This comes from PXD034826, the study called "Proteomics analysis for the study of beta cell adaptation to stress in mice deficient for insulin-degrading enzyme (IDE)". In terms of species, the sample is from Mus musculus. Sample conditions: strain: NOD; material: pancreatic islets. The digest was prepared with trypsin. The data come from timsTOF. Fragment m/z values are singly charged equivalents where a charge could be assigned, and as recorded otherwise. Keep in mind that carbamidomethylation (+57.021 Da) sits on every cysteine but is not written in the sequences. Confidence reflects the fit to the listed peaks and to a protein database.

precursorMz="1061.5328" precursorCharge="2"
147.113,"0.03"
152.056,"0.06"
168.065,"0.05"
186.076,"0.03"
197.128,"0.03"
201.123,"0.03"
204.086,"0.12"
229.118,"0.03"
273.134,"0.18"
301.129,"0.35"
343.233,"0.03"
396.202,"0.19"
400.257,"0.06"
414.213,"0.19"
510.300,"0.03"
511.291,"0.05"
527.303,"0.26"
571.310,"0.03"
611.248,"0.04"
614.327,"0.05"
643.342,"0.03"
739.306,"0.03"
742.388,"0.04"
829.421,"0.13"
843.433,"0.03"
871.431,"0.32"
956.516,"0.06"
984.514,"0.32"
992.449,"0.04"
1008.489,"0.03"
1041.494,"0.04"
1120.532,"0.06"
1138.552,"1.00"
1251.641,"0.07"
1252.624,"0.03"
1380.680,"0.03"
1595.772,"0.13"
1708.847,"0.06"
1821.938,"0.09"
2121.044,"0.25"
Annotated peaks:
147.113  y1
343.233  y3
400.257  y4
643.342  y6
829.421  y7
1041.494  y9
1138.552  y10
1251.641  y11
1380.680  y12
1595.772  y14
1708.847  y15
1821.938  y16
301.129  b2
414.213  b3
527.303  b4
614.327  b5
742.388  b6
871.431  b7
984.514  b8
511.291  y5-NH3
1120.532  y10-H2O
396.202  b3-H2O
273.134  a2
843.433  a7
956.516  a8
197.128  int. PV
201.123  int. LS
611.248  int. PPDWD
739.306  int. PPDWDQ
Hits:
#1 HYLLSQEIPPDWDQGPVK, probability 99%
PTMs: none; Molecular formula: C98H144N24O29; Calculated mass: 2121.0531 Da; Source protein: Protein disulfide-isomerase A2 (Pdia2, D3Z6P0); Residues: 377-394; Species: Mus musculus; Measured neutral mass: 2121.051 Da; Stretches of unproven order: H1-Y2, P10-D11, D13-Q14, P16-V17